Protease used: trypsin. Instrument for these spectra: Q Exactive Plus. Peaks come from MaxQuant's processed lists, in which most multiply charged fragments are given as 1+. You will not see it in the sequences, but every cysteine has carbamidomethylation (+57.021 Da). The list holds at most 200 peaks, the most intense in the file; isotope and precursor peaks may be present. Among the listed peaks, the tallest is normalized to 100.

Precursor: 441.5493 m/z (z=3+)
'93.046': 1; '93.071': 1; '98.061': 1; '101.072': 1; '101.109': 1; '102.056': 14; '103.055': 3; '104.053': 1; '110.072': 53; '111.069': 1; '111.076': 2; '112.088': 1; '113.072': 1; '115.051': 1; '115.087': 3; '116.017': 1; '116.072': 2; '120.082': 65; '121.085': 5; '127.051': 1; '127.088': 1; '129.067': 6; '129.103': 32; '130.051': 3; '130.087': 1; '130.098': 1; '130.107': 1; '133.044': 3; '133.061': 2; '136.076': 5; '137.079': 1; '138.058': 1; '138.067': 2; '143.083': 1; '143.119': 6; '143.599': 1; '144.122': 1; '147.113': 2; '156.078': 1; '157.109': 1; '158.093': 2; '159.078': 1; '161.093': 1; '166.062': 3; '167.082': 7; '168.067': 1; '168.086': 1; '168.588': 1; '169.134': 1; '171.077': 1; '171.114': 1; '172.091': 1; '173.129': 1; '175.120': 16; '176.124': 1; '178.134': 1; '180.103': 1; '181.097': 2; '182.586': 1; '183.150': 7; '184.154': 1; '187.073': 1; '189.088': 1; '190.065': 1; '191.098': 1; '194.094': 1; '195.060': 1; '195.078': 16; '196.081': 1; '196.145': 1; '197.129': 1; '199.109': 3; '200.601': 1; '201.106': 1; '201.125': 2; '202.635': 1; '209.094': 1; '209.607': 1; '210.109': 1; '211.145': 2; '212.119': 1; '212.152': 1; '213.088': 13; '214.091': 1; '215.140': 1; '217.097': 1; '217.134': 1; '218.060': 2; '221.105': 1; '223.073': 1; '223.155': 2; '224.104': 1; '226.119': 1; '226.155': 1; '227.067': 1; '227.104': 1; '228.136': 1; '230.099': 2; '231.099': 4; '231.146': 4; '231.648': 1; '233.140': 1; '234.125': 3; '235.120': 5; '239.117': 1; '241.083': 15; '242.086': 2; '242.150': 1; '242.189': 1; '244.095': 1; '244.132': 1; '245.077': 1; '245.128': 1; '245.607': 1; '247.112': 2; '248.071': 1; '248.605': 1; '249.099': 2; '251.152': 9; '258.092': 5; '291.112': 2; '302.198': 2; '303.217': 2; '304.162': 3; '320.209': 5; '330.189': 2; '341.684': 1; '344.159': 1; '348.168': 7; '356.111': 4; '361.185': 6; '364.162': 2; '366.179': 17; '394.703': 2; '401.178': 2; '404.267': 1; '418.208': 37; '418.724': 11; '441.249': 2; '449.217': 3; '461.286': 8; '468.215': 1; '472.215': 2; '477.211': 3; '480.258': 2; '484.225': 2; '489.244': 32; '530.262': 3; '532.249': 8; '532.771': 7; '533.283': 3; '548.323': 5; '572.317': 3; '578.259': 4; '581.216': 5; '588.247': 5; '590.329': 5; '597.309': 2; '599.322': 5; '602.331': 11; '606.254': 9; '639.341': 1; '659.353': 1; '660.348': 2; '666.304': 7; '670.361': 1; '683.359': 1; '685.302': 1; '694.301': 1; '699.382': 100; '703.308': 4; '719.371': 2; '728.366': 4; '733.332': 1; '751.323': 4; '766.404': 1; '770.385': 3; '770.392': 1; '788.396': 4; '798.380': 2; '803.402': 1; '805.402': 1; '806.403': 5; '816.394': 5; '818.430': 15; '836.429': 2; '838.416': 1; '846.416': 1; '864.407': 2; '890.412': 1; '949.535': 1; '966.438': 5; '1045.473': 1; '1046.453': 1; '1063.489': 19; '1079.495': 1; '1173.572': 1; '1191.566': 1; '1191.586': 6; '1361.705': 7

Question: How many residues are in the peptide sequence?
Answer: Residue count: 12.

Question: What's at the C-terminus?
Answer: Arginine (R).

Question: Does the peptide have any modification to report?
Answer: No.

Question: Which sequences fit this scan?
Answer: EEDLHPLAGGER [99%]

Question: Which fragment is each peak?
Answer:
ion	m/z
y_1	175.120
y_2	304.162
y_3	361.185
y_3 2+	181.097
y_4	418.208
y_4 2+	209.607
y_5	489.244
y_5 2+	245.128
y_6	602.331
y_7	699.382
y_8	836.429
y_8 2+	418.724
y_9	949.535
y_10 2+	532.771
y_11 2+	597.309
y_1-H2O	157.109
y_1-NH3	158.093
y_3-NH3	344.159
y_3-H2O 2+	172.091
y_4-NH3	401.178
y_4-H2O 2+	200.601
y_5-NH3	472.215
y_7-NH3 2+	341.684
y_8-H2O	818.430
b_2-H2O	241.083
b_3-H2O	356.111
b_5-H2O	606.254
b_6-H2O	703.308
b_7-H2O	816.394
a_1	102.056
a_2	231.099
internal AG-CO	101.072
internal GG	115.051
internal AG	129.067
internal GE-CO	159.078
internal PL-CO	183.150
internal GE	187.073
internal PL	211.145
internal LH-CO	223.155
internal ED-H2O	227.067
internal HP	235.120
internal LAG	242.150
internal GGE	244.095
internal ED	245.077
internal LH	251.152
internal DLH	366.179
internal LHPL	461.286
imm(H)	110.072
imm(R-NH3)	112.088
imm(H) 13C	111.076
y_1 13C	176.124
internal PL-CO 13C	184.154
y_4 2+ 13C	210.109
b_2-H2O 13C	242.086

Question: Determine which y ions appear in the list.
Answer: y1, y2, y3, y4, y5, y6, y7, y8, y9, y10 and y11.